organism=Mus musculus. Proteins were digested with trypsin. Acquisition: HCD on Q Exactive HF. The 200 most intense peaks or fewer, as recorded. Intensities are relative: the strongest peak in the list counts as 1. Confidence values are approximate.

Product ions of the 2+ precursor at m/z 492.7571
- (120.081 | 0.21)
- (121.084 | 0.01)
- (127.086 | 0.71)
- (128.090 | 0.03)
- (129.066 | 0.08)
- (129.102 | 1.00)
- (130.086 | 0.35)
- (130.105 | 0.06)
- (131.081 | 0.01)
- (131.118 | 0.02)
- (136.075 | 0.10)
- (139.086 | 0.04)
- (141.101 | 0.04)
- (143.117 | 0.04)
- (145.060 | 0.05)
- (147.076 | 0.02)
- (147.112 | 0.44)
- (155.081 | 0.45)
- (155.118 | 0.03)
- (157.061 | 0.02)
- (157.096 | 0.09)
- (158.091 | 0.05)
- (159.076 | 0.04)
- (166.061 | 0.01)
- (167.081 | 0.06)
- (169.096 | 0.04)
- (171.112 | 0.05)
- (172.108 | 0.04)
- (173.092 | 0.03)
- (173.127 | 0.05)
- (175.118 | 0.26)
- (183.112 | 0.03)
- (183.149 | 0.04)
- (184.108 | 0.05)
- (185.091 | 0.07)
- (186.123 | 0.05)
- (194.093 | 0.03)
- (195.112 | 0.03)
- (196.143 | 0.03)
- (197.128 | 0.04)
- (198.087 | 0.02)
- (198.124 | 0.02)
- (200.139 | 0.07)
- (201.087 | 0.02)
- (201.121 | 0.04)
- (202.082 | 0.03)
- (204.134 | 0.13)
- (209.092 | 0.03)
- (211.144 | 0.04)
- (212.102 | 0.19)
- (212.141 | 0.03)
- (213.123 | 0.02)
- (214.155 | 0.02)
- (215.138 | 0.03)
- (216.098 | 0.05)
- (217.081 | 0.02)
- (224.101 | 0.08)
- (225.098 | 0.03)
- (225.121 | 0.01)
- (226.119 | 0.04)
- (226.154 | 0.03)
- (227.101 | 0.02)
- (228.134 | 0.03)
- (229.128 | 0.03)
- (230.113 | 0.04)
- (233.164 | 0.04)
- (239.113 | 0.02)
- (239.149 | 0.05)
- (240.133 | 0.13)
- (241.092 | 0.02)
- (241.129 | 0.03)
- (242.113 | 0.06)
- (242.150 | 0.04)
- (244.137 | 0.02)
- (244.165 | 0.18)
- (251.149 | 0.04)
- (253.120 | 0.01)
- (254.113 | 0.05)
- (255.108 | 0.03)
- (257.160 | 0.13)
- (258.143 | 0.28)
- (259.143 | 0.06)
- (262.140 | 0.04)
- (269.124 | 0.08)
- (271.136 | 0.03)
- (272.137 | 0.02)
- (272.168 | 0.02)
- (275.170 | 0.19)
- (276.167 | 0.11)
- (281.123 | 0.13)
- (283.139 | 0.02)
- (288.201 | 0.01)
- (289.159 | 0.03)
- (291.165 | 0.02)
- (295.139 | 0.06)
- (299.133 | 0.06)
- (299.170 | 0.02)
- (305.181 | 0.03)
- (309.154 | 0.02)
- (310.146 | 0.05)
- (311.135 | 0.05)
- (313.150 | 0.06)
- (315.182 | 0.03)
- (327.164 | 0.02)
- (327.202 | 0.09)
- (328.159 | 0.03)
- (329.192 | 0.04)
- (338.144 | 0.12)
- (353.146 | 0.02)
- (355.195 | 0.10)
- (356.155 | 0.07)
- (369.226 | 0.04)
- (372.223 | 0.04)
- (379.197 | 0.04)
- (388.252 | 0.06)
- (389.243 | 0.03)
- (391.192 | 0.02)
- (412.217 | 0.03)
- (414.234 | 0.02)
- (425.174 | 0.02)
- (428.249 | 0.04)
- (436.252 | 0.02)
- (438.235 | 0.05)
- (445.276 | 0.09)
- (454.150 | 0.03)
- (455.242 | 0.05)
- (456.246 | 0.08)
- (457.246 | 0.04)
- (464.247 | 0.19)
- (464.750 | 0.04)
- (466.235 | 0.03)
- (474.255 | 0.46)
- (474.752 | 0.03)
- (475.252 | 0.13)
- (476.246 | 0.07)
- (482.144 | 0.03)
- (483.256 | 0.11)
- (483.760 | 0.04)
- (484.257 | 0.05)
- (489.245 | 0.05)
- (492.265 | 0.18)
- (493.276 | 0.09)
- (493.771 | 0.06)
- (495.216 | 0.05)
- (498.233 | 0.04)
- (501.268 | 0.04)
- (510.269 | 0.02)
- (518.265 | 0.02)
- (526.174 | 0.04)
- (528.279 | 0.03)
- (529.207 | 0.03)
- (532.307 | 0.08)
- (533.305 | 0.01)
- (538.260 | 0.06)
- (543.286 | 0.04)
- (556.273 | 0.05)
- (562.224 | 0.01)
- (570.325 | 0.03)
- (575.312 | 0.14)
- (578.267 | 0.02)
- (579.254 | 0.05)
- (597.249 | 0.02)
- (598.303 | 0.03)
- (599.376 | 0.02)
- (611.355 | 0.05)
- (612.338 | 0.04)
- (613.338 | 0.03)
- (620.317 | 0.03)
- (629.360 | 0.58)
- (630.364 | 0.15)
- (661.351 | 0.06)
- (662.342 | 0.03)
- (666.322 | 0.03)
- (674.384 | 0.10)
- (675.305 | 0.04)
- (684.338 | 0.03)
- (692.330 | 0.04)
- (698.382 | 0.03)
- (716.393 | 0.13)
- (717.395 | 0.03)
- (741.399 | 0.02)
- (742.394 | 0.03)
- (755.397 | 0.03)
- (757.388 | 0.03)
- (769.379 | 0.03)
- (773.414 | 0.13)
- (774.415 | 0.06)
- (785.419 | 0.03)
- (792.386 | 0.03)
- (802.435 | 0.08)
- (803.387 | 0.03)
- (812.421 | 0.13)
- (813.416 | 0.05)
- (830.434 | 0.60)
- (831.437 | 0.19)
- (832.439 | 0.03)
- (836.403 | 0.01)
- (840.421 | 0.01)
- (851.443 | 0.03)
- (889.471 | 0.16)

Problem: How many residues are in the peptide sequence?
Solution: A total of 11 residues.

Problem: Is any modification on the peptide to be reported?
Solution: Negative.

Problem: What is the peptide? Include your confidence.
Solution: GPGGSPSGLQK, firm

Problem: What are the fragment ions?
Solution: 127.086 a_2, 128.090 a_2 13C, 129.102 y_1-H2O, 130.086 y_1-NH3, 130.105 y_1-H2O 13C, 143.117 internal-GL-CO, 145.060 internal-GS, 147.112 y_1, 155.081 b_2, 157.096 internal-SP-CO, 167.081 internal-SP-H2O, 171.112 internal-GL, 184.108 a_3, 185.091 internal-SP, 194.093 b_3-H2O, 202.082 internal-GGS, 212.102 b_3, 214.155 internal-LQ-CO, 224.101 internal-GSP-H2O, 241.129 a_4, 242.113 internal-GSP, 242.150 internal-LQ, 257.160 y_2-H2O, 258.143 y_2-NH3, 269.124 b_4, 275.170 y_2, 299.133 internal-PGGS, 299.170 internal-GLQ, 315.182 y_6++, 328.159 a_5, 338.144 b_5-H2O, 355.195 internal-PSGL, 356.155 b_5, 388.252 y_3, 428.249 y_4-NH3, 445.276 y_4, 455.242 y_10-H2O++, 464.247 y_10++, 464.750 y_10++ 13C, 483.256 internal-PSGLQ, 484.257 internal-PSGLQ 13C, 532.307 y_5, 579.254 b_8-H2O, 611.355 y_6-H2O, 612.338 y_6-NH3, 613.338 y_6-NH3 13C, 629.360 y_6, 630.364 y_6 13C, 692.330 b_9-H2O, 698.382 y_7-H2O, 716.393 y_7, 717.395 y_7 13C, 755.397 y_8-H2O, 773.414 y_8, 774.415 y_8 13C, 812.421 y_9-H2O, 830.434 y_9, 831.437 y_9 13C, 832.439 y_9 13C2

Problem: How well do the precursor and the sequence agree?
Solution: We calculate m/z 492.7591, so the error is -4.0 ppm.